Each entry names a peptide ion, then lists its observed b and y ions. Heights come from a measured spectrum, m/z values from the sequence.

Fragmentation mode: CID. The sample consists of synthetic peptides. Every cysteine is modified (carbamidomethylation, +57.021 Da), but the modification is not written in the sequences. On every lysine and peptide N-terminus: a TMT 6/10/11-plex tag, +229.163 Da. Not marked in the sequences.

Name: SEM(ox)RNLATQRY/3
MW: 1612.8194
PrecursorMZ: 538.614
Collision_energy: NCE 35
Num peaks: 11
376.208 5 y6++
446.245 80 b2
488.758 20 b6++
524.276 10 b7++
567.289 10 y4
574.800 10 b8++
584.798 100 y9++
638.326 20 y5
716.880 5 b10++
751.410 5 y6
865.453 10 y7

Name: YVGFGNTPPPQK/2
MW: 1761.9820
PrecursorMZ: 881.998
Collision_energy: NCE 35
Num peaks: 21
376.276 7 y1
393.234 12 b1
492.302 13 b2
504.334 2 y2
549.323 8 b3
601.387 20 y3
685.885 1 y11++
696.392 11 b4
698.440 24 y4
753.413 7 b5
795.493 100 y5
867.456 17 b6
896.540 8 y6
968.504 63 b7
1010.583 3 y7
1065.557 2 b8
1067.605 11 y8
1214.673 4 y9
1271.695 16 y10
1370.763 8 y11
1387.721 4 b11

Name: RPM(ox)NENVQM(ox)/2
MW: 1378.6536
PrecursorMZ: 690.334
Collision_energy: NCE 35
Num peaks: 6
386.271 11 b1
494.248 11 b6++
607.811 100 b8++
987.488 11 b6
994.397 11 y8
1086.556 22 b7

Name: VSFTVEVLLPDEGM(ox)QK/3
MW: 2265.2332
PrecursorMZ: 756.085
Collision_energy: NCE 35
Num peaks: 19
376.276 18 y1
504.334 5 y2
525.260 77 y7++
563.339 5 b3
581.802 18 y8++
638.344 5 y9++
651.370 5 y3
664.387 5 b4
687.879 5 y10++
708.391 10 y4
837.434 5 y5
852.458 2 y13++
892.498 10 b6
952.461 5 y6
991.566 12 b7
1049.513 100 y7
1104.650 15 b8
1162.598 8 y8
1217.734 32 b9

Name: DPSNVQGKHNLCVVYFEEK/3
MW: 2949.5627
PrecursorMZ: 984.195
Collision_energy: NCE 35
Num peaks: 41
345.197 34 b1
376.276 26 y1
505.318 14 y2
529.282 2 b3
634.361 9 y3
642.869 9 b8++
643.325 12 b4
651.834 2 y8++
711.399 16 b9++
742.393 7 b5
765.397 3 y10++
768.420 33 b10++
781.429 24 y4
824.962 22 b11++
833.927 7 y11++
870.452 19 b6
904.978 24 b12++
927.473 10 b7
944.493 66 y5
954.512 36 b13++
1004.046 26 b14++
1012.556 3 y12++
1041.066 14 y13++
1043.561 28 y6
1085.578 14 b15++
1105.096 7 y14++
1142.630 12 y7
1154.630 9 y15++
1159.112 10 b16++
1211.651 5 y16++
1223.633 16 b17++
1255.167 5 y17++
1284.731 7 b8
1288.154 21 b18++
1302.660 19 y8
1303.694 100 y18++
1415.744 9 y9
1421.790 3 b9
1529.787 7 y10
1666.846 3 y11
1808.948 2 b12

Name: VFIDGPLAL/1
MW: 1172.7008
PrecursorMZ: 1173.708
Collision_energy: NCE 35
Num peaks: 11
329.239 1 b1
476.307 8 b2
585.324 2 y6
589.391 14 b3
698.408 1 y7
704.418 100 b4
761.440 12 b5
845.477 2 y8
858.492 8 b6
971.576 25 b7
1042.613 84 b8

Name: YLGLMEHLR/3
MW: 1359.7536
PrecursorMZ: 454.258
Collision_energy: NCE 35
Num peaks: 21
175.119 10 y1
213.135 16 y3++
277.656 4 y4++
288.203 20 y2
343.176 47 y5++
393.234 7 b1
399.718 9 y6++
425.262 58 y3
428.229 6 y7++
484.771 2 y8++
506.318 7 b2
537.286 25 b7++
554.305 82 y4
563.339 74 b3
593.828 20 b8++
676.423 100 b4
685.345 45 y5
798.429 2 y6
807.464 20 b5
855.451 1 y7
936.506 10 b6

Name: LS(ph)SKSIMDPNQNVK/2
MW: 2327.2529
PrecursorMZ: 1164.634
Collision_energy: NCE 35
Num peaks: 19
376.276 4 y1
475.344 2 y2
589.387 2 y3
717.446 2 y4
910.011 11 y12++
927.465 8 b12++
928.541 100 y6
954.543 1 b4
976.999 7 b13++
993.510 2 y13++
1043.568 4 y7
1174.609 3 y8
1285.699 3 b7
1287.693 2 y9
1374.725 3 y10
1400.726 35 b8
1497.779 1 b9
1819.015 2 y12
1952.992 2 b13

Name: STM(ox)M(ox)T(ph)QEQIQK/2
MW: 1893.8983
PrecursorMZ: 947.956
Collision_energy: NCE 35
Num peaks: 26
317.202 4 b1
376.276 56 y1
418.250 7 b2
437.763 4 y5++
501.793 1 y6++
504.334 40 y2
565.285 3 b3
592.300 6 y7++
617.418 36 y3
665.817 7 y8++
712.321 9 b4
739.335 4 y9++
745.477 59 y4
789.859 10 y10++
874.520 44 y5
893.335 24 b5
1002.578 100 y6
1021.393 3 b6
1150.436 25 b7
1183.592 3 y7
1278.495 12 b8
1330.628 5 y8
1391.578 14 b9
1477.663 6 y9
1519.637 13 b10
1578.711 8 y10

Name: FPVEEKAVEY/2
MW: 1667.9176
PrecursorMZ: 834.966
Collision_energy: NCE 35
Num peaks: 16
377.239 44 b1
474.291 2 b2
573.360 5 b3
594.855 16 b6++
630.374 43 b7++
646.850 4 y9++
679.908 72 b8++
702.402 15 b4
744.429 86 b9++
838.487 3 y5
967.530 14 y6
1096.572 9 y7
1188.703 1 b6
1195.641 2 y8
1259.740 1 b7
1292.694 100 y9

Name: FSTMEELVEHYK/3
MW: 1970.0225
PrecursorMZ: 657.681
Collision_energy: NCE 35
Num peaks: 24
338.703 45 y3++
376.276 66 y1
377.239 10 b1
403.224 10 y4++
452.758 17 y5++
464.271 3 b2
509.300 24 y6++
539.339 100 y2
565.318 10 b3
573.821 10 y7++
638.343 3 y8++
676.398 52 y3
696.359 14 b4
703.863 10 y9++
716.853 31 b10++
754.387 3 y10++
798.384 41 b11++
805.441 41 y4
825.401 17 b5
904.509 14 y5
954.444 55 b6
1067.528 34 b7
1166.596 21 b8
1295.639 28 b9

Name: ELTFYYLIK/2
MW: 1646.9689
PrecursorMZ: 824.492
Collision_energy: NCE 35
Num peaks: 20
359.213 34 b1
376.276 100 y1
383.257 2 y4++
472.297 41 b2
489.360 43 y2
538.323 3 y6++
573.345 5 b3
588.847 5 y7++
602.444 22 y3
645.389 10 y8++
720.413 63 b4
765.507 63 y4
883.476 2 b5
928.570 2 y5
1046.540 27 b6
1075.639 3 y6
1159.624 20 b7
1176.687 9 y7
1272.708 33 b8
1289.771 7 y8